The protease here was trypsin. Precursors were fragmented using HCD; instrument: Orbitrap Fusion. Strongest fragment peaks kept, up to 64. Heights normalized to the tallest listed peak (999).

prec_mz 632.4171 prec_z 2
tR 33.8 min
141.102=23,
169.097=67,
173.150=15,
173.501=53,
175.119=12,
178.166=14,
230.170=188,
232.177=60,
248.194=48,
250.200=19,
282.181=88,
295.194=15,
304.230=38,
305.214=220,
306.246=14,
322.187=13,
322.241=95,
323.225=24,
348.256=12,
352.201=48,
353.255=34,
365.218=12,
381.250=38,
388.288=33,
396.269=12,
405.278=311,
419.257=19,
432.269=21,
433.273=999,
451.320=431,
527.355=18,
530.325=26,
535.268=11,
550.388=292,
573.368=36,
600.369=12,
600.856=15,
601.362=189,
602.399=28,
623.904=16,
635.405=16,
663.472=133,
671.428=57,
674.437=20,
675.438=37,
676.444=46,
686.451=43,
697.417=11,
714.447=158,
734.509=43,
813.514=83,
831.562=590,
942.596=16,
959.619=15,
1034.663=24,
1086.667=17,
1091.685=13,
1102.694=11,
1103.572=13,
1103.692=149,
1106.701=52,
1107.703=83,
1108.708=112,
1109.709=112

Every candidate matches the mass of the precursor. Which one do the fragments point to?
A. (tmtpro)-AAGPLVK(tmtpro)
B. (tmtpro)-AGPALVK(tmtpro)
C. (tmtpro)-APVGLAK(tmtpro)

Option B. Matched b and y ions stand at 6 for A, 10 for B and 3 for C.

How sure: 95%
Peak labels: 451.320 [y1 +K(tmtpro)], 550.388 [y2 +V], 663.472 [y3 +L], 734.509 [y4 +A], 831.562 [y5 +P], 433.273 [b2 +(tmtpro)-AG], 530.325 [b3 +P], 601.362 [b4 +A], 714.447 [b5 +L], 813.514 [b6 +V], 348.256 [a1], 405.278 [a2], 573.368 [a4], 686.451 [a5], 623.904 [precursor-NH3++], 141.102 [internal PA-CO], 169.097 [internal PA], 282.181 [internal PAL], 381.250 [internal PALV], 305.214 [whole tag]